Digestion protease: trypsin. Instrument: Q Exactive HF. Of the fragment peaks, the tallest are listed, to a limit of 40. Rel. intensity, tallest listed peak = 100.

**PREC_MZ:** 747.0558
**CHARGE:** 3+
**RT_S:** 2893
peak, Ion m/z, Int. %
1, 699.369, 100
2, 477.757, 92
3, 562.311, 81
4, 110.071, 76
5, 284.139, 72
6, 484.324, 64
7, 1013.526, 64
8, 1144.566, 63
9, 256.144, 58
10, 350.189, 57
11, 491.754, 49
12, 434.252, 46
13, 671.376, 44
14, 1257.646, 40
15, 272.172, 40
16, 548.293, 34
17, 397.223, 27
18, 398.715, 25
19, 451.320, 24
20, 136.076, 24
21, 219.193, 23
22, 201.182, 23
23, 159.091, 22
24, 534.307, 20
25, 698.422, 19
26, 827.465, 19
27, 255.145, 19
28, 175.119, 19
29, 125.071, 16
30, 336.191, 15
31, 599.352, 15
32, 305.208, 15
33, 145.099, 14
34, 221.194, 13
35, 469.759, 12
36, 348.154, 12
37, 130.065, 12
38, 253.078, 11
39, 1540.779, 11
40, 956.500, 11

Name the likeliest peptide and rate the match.
[+304.2054]-EQHPWLMGEEVDLVPR, very high

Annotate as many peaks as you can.
y1 at 175.119, y2 at 272.172, y4 at 484.324, y5 at 599.352, y6 at 698.422, y7 at 827.465, y8 at 956.500, y9 at 1013.526, y10 at 1144.566, y11 at 1257.646, y13 at 1540.779, b1 at 434.252, b2 at 562.311, b3 at 699.369, b3^2+ at 350.189, b4^2+ at 398.715, b5^2+ at 491.754, b6^2+ at 548.293, y2-NH3 at 255.145, a3 at 671.376, internal PW-CO at 256.144, internal PW at 284.139, internal PWL at 397.223, imm H at 110.071, imm W at 159.091

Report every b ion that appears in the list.
b1, b2, b3, b4, b5 and b6.

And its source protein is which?
Protein HGH1 homolog (C7M84_021401, A0A3R7MLQ4), residues 215 to 230.

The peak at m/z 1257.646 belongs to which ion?
Assignment for m/z 1257.646: y11, i.e. the last 11 residues (LMGEEVDLVPR), charge 1+.

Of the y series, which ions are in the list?
y1, y2, y4, y5, y6, y7, y8, y9, y10, y11 and y13.